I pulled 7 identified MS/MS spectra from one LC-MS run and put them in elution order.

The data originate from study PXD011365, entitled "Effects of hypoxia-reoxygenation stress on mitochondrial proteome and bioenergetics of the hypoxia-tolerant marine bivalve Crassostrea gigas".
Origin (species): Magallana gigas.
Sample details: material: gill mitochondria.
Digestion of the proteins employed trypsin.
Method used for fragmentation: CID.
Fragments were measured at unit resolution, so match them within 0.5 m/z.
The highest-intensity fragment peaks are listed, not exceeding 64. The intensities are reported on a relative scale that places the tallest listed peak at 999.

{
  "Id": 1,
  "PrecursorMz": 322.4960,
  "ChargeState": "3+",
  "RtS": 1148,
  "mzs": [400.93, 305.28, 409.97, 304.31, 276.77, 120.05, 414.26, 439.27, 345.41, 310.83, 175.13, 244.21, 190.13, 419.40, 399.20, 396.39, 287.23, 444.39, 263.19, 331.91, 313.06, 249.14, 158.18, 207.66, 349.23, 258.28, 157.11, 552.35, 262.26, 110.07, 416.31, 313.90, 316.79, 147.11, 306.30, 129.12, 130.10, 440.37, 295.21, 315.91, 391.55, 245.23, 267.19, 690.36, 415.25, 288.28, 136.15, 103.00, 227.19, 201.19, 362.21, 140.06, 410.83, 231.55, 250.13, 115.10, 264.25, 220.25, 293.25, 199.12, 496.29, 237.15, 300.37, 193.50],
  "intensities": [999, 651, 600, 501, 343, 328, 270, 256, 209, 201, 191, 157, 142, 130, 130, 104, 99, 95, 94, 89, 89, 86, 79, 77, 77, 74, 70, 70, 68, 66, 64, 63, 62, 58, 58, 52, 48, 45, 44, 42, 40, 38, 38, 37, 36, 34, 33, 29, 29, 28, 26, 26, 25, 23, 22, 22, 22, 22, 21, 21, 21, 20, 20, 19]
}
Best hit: FEHIYEK (prob. 0.95)
Elemental formula: C46H64N10O13; Theoretical neutral mass: 964.4654 Da; Precursor mass error: +0.8 ppm
Peak labels:
imm. H: 110.07
imm. F: 120.05
imm. Y: 136.15
y1: 147.11
a2: 249.14
y4^2+: 276.77
y5^2+: 345.41
y6^2+: 409.97
b3: 414.26
b3 M+1: 415.25
y3: 439.27
y3 M+1: 440.37
y4: 552.35
b5: 690.36

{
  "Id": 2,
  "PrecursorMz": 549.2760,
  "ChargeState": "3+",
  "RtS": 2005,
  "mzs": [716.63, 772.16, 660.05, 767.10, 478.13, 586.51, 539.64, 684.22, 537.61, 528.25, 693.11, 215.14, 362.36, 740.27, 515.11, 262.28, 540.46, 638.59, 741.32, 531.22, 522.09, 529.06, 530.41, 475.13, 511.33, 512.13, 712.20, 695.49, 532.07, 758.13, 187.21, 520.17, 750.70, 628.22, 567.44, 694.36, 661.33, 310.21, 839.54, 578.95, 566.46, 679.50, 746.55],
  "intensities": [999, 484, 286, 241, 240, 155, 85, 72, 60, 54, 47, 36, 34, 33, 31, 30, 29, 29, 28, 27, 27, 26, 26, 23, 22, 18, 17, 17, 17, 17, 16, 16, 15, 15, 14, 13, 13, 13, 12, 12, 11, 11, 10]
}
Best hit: LTIM(+15.99)APTRPEEEDK (prob. 0.99)
Elemental formula: C69H116N18O26S; Theoretical neutral mass: 1644.8029 Da; Precursor mass error: +2.0 ppm; Source protein: Heat shock protein beta-1 (CGI_10017582, K1R1K6)
Peak labels:
b2: 215.14
y2: 262.28
b4: 475.13
y12^3+: 478.13
b5-H2O: 528.25
y10^2+: 586.51
y11^2+: 660.05
b12^2+: 693.11
y12^2+: 716.63
y13^2+: 767.10

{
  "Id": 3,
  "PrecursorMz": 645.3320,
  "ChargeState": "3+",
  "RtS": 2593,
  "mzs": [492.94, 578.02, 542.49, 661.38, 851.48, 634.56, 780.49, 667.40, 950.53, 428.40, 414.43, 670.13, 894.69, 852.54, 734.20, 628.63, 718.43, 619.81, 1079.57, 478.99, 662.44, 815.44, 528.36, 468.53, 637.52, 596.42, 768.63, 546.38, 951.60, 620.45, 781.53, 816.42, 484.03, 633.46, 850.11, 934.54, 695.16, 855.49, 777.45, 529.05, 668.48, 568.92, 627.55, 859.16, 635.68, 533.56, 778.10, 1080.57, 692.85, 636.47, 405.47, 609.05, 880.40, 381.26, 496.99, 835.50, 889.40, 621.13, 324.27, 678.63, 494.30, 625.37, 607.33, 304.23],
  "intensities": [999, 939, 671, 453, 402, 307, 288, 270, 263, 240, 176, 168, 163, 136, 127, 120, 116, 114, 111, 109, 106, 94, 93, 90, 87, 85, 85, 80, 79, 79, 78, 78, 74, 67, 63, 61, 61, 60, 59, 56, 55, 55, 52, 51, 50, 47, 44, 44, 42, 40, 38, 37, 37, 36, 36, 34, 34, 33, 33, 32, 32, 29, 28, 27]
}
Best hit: RFIEDGHEVALAQSYAK (prob. 0.99)
Elemental formula: C86H132N24O27; Theoretical neutral mass: 1932.9694 Da; Precursor mass error: +2.5 ppm
Peak labels:
b2: 304.23
y3: 381.26
b7^2+: 428.40
b8^2+: 492.94
b4-H2O: 528.36
b9^2+: 542.49
b4: 546.38
b10^2+: 578.02
y5: 596.42
y11^2+: 609.05
b11^2+: 634.56
y12^2+: 637.52
b5: 661.38
b5 M+1: 662.44
y6: 667.40
y6 M+1: 668.48
b12^2+: 670.13
b6: 718.43
b13^2+: 734.20
b14-H2O^2+: 768.63
b14^2+: 777.45
y7: 780.49
y7 M+1: 781.53
y8: 851.48
y8 M+1: 852.54
b7: 855.49
b15^2+: 859.16
y16^2+: 889.40
b16^2+: 894.69
y9: 950.53
y9 M+1: 951.60
y10: 1079.57
y10 M+1: 1080.57

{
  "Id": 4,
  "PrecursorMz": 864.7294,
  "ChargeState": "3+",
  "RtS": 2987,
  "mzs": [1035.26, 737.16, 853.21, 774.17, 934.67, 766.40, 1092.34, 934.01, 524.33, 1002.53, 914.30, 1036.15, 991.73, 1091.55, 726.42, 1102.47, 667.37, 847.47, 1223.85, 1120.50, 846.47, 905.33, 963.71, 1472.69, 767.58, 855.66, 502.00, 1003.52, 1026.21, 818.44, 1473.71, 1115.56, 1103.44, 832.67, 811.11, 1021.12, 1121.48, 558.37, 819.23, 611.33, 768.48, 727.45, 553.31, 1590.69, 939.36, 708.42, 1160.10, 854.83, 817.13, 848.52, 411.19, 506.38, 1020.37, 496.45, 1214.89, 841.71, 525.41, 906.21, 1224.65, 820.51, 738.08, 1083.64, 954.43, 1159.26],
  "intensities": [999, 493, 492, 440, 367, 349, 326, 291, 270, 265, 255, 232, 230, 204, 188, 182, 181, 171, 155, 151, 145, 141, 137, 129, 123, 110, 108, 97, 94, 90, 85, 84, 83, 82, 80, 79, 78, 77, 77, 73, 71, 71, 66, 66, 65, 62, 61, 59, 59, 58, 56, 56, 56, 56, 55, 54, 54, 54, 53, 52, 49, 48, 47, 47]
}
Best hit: GSEHLSDGSSYPMELHVVNYNEK (prob. 0.99)
Elemental formula: C111H166N30O40S; Theoretical neutral mass: 2591.1598 Da; Precursor mass error: +2.5 ppm
Peak labels:
b4: 411.19
y8^2+: 502.00
b5: 524.33
b5 M+1: 525.41
y4: 553.31
y9^2+: 558.37
b6: 611.33
y5: 667.37
b7-H2O: 708.42
b7: 726.42
b7 M+1: 727.45
y12^2+: 737.16
y6: 766.40
y6 M+1: 767.58
y20^3+: 774.17
y13^2+: 818.44
y7-H2O: 847.47
b16-H2O^2+: 855.66
b17^2+: 914.30
y16^2+: 934.01
b10-H2O: 939.36
b18-H2O^2+: 954.43
b18^2+: 963.71
y17^2+: 991.73
y8: 1002.53
y8 M+1: 1003.52
b19^2+: 1020.37
y18-H2O^2+: 1026.21
y18^2+: 1035.26
y19^2+: 1091.55
b11-H2O or b20^2+: 1102.47
y9: 1115.56
b11: 1120.50
b11 M+1: 1121.48
b21^2+: 1159.26
y20^2+: 1160.10
b22^2+: 1223.85
y12: 1472.69
y12 M+1: 1473.71
b15: 1590.69

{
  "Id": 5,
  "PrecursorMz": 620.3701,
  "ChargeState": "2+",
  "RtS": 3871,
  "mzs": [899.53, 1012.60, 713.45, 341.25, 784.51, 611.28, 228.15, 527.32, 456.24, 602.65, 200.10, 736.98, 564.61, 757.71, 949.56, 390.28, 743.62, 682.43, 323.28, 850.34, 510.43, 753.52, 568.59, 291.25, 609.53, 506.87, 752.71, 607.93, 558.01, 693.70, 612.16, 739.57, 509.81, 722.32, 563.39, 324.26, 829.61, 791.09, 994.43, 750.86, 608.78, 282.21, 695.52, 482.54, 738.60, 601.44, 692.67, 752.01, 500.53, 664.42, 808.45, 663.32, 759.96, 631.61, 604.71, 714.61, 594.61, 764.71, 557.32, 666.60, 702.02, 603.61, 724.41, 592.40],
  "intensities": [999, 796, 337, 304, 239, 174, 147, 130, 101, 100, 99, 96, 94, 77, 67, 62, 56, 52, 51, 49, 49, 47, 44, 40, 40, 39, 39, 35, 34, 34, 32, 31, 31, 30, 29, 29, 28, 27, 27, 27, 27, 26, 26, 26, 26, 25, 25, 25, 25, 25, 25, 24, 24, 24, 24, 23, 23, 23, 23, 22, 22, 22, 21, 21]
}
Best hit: NLLDAPLIVGSK (prob. 0.99)
Elemental formula: C56H98N14O17; Theoretical neutral mass: 1238.7234 Da; Precursor mass error: +1.8 ppm
Peak labels:
a2: 200.10
b2: 228.15
y3: 291.25
b3-H2O: 323.28
b3: 341.25
y4: 390.28
b4: 456.24
b5: 527.32
y11^2+: 563.39
p-H2O^2+: 611.28
y7-H2O: 695.52
y7: 713.45
y7 M+1: 714.61
y8: 784.51
y9: 899.53
b9: 949.56
y10: 1012.60

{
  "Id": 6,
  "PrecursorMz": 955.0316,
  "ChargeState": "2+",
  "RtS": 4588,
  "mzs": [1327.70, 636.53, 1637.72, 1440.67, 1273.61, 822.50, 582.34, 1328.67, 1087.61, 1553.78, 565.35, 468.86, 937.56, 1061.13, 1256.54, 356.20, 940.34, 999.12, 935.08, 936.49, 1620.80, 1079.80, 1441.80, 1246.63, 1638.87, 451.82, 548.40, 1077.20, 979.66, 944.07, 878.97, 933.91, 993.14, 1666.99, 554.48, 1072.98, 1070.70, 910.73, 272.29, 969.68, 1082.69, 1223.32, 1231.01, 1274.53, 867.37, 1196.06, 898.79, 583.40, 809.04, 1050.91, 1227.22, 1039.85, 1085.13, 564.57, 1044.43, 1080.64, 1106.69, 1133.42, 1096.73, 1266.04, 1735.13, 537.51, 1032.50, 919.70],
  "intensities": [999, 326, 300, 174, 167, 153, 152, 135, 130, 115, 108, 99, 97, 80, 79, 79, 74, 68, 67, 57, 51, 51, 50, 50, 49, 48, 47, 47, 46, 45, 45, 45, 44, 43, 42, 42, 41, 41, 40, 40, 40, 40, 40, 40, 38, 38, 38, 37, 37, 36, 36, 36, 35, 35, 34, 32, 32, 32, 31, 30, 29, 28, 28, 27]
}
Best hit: NQILLPFNFWPAPVPR (prob. 0.99)
Elemental formula: C94H137N23O20; Theoretical neutral mass: 1908.0410 Da; Precursor mass error: +4.0 ppm
Peak labels:
y2: 272.29
b3: 356.20
a5: 554.48
b5-NH3: 565.35
b5: 582.34
b5 M+1: 583.40
y6: 636.53
y7: 822.50
b8: 940.34
y8: 969.68
b9: 1087.61
b10-NH3: 1256.54
b10: 1273.61
b10 M+1: 1274.53
y11: 1327.70
y11 M+1: 1328.67
y12: 1440.67
y13: 1553.78
b14-NH3: 1620.80
b14: 1637.72
b14 M+1: 1638.87
y14: 1666.99

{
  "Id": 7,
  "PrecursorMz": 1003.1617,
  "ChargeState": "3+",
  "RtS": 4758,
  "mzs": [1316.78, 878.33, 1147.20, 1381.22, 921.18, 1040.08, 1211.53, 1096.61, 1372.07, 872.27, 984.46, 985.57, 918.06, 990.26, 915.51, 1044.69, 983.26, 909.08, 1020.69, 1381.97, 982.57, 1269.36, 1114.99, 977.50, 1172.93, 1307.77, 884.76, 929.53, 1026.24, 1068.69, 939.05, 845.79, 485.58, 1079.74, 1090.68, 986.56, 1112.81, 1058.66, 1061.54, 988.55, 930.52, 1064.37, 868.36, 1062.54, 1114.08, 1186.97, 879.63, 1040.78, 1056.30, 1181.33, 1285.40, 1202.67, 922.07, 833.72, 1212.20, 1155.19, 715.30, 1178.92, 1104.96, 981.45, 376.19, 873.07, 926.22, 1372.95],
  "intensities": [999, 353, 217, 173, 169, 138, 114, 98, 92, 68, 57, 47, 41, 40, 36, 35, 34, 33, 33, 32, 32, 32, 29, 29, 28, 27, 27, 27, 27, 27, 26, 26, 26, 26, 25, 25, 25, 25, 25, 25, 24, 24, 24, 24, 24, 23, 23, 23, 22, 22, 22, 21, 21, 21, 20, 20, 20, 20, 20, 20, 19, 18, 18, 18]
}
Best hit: FVEPLETLDEVYEEIMDLLEDPRGR (prob. 0.90)
Elemental formula: C133H207N31O46S; Theoretical neutral mass: 3006.4532 Da; Precursor mass error: +3.3 ppm
Peak labels:
b3: 376.19
b6: 715.30
y22^3+: 878.33
y15^2+: 918.06
y23^3+: 921.18
b8: 929.53
y16^2+: 982.57
y17^2+: 1040.08
b9: 1044.69
y18^2+: 1096.61
y19^2+: 1147.20
y20^2+: 1211.53
y22^2+: 1316.78
y23-H2O^2+: 1372.07
y23^2+: 1381.22